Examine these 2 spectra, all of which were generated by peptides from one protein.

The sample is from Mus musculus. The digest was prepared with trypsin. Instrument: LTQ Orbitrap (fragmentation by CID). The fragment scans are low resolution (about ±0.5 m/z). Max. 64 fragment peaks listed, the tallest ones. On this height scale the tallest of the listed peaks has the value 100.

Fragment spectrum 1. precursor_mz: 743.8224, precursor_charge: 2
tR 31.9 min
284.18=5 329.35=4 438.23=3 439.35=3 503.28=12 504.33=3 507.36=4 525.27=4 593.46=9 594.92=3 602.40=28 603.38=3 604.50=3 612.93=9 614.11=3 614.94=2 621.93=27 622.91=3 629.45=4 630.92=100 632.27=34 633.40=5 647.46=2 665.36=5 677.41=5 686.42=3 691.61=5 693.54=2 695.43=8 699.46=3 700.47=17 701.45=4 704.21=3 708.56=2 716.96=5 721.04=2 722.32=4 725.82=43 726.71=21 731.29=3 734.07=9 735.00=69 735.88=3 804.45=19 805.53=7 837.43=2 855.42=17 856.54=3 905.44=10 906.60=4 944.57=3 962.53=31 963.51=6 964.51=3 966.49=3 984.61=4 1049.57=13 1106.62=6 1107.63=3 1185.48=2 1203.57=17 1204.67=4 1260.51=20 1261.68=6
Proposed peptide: PEGPGSGTGDESSGPR (0.99)
What each peak is:
284.18=5[b3+] 329.35=4[y3+] 438.23=3[b5+] 439.35=3[n/a] 503.28=12[y5+] 504.33=3[y5+ 13C] 507.36=4[b6-H2O+] 525.27=4[b6+] 593.46=9[y13-H2O++] 594.92=3[n/a] 602.40=28[y13++] 603.38=3[n/a] 604.50=3[n/a] 612.93=9[n/a] 614.11=3[n/a] 614.94=2[n/a] 621.93=27[y14-H2O++] 622.91=3[n/a] 629.45=4[n/a] 630.92=100[y14++] 632.27=34[y6+] 633.40=5[y6+ 13C] 647.46=2[n/a] 665.36=5[b8-H2O+] 677.41=5[n/a] 686.42=3[n/a] 691.61=5[n/a] 693.54=2[n/a] 695.43=8[y15++] 699.46=3[n/a] 700.47=17[n/a] 701.45=4[n/a] 704.21=3[n/a] 708.56=2[n/a] 716.96=5[n/a] 721.04=2[n/a] 722.32=4[b9-H2O+] 725.82=43[n/a] 726.71=21[n/a] 731.29=3[n/a] 734.07=9[n/a] 735.00=69[precursor-H2O++] 735.88=3[n/a] 804.45=19[y8+] 805.53=7[y8+ 13C] 837.43=2[b10-H2O+] 855.42=17[b10+] 856.54=3[b10+ 13C] 905.44=10[y9+] 906.60=4[y9+ 13C] 944.57=3[y10-H2O+] 962.53=31[y10+] 963.51=6[y10+ 13C] 964.51=3[n/a] 966.49=3[b11-H2O+] 984.61=4[b11+] 1049.57=13[y11+] 1106.62=6[y12+] 1107.63=3[y12+ 13C] 1185.48=2[y13-H2O+] 1203.57=17[y13+] 1204.67=4[y13+ 13C] 1260.51=20[y14+] 1261.68=6[y14+ 13C]

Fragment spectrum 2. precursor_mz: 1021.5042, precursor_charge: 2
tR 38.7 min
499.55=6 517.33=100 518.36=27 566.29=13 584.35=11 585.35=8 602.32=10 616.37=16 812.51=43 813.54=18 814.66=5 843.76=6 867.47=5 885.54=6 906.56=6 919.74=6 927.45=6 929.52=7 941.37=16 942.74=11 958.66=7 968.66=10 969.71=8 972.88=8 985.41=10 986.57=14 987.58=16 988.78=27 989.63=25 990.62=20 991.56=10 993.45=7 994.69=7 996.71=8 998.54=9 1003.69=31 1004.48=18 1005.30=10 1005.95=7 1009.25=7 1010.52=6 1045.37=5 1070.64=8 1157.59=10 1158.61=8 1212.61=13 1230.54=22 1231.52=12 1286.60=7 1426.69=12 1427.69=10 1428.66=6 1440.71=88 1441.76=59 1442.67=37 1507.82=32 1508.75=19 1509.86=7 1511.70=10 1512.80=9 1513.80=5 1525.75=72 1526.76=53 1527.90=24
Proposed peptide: IATASSAPGESEEPVVPSASR (0.99)
What each peak is:
499.55=6[n/a] 517.33=100[y5+] 518.36=27[y5+ 13C] 566.29=13[n/a] 584.35=11[b7-H2O+] 585.35=8[n/a] 602.32=10[b7+] 616.37=16[y6+] 812.51=43[y8+] 813.54=18[y8+ 13C] 814.66=5[n/a] 843.76=6[n/a] 867.47=5[b10-H2O+] 885.54=6[b10+] 906.56=6[n/a] 919.74=6[n/a] 927.45=6[n/a] 929.52=7[y19++] 941.37=16[y9+] 942.74=11[n/a] 958.66=7[n/a] 968.66=10[n/a] 969.71=8[n/a] 972.88=8[n/a] 985.41=10[n/a] 986.57=14[n/a] 987.58=16[n/a] 988.78=27[n/a] 989.63=25[n/a] 990.62=20[n/a] 991.56=10[n/a] 993.45=7[n/a] 994.69=7[n/a] 996.71=8[n/a] 998.54=9[n/a] 1003.69=31[n/a] 1004.48=18[n/a] 1005.30=10[n/a] 1005.95=7[n/a] 1009.25=7[n/a] 1010.52=6[n/a] 1045.37=5[n/a] 1070.64=8[y10+] 1157.59=10[y11+] 1158.61=8[y11+ 13C] 1212.61=13[b13-H2O+] 1230.54=22[b13+] 1231.52=12[b13+ 13C] 1286.60=7[y12+] 1426.69=12[b15+] 1427.69=10[b15+ 13C] 1428.66=6[n/a] 1440.71=88[y14+] 1441.76=59[y14+ 13C] 1442.67=37[n/a] 1507.82=32[b16-H2O+] 1508.75=19[b16-H2O+ 13C] 1509.86=7[n/a] 1511.70=10[y15+] 1512.80=9[y15+ 13C] 1513.80=5[n/a] 1525.75=72[b16+] 1526.76=53[b16+ 13C] 1527.90=24[n/a]

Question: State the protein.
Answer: Spectrin beta chain (Sptbn2, Q68FG2).